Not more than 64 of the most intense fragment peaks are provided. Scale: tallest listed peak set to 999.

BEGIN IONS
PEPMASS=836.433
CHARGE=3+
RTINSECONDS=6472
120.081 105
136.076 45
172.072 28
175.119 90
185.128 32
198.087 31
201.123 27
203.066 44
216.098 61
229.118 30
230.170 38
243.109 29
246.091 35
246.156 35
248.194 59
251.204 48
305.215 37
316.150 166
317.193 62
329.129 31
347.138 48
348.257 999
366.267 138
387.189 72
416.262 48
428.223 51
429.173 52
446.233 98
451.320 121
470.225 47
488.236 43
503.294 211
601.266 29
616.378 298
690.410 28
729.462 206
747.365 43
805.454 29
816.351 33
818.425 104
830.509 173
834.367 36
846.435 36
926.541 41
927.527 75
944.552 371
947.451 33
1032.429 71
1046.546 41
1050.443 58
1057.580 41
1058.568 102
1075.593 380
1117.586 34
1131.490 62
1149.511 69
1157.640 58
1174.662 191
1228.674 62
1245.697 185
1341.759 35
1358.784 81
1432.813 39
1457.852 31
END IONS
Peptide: SDLATMNTSEVLAVMNTLLSVAAR (secure, 99%)
Explained intensity: 63% | Measured neutral mass: 2506.277 Da
What each peak is: 175.119 [y1] | 185.128 [LA internal] | 198.087 [NT-H2O internal] | 201.123 [LS internal] | 203.066 [b2] | 216.098 [NT internal] | 229.118 [DL internal] | 246.091 [MN internal] | 246.156 [y2] | 316.150 [b3] | 317.193 [y3] | 329.129 [TMN-H2O internal] | 347.138 [TMN internal] | 387.189 [b4] | 416.262 [y4] | 470.225 [b5-H2O] | 488.236 [b5] | 503.294 [y5] | 601.266 [b6-H2O] | 616.378 [y6] | 729.462 [y7] | 816.351 [b8-H2O] | 830.509 [y8] | 834.367 [b8] | 926.541 [y9-H2O] | 927.527 [y9-NH3] | 944.552 [y9] | 1032.429 [b10-H2O] | 1050.443 [b10] | 1057.580 [y10-H2O] | 1058.568 [y10-NH3] | 1075.593 [y10] | 1131.490 [b11-H2O] | 1149.511 [b11] | 1157.640 [y11-NH3] | 1174.662 [y11] | 1228.674 [y12-NH3] | 1245.697 [y12] | 1341.759 [y13-NH3] | 1358.784 [y13] | 1457.852 [y14]

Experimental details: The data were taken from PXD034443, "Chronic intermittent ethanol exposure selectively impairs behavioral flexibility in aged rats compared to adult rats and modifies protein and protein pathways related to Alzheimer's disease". Source species: Rattus norvegicus. Sample details: material: hippocampus; time: young adult (8 weeks old at start); tmt mix: ethanol gavage and water gavage rats; fraction: 15. The digestion used trypsin. Instrument used: Q Exactive HF.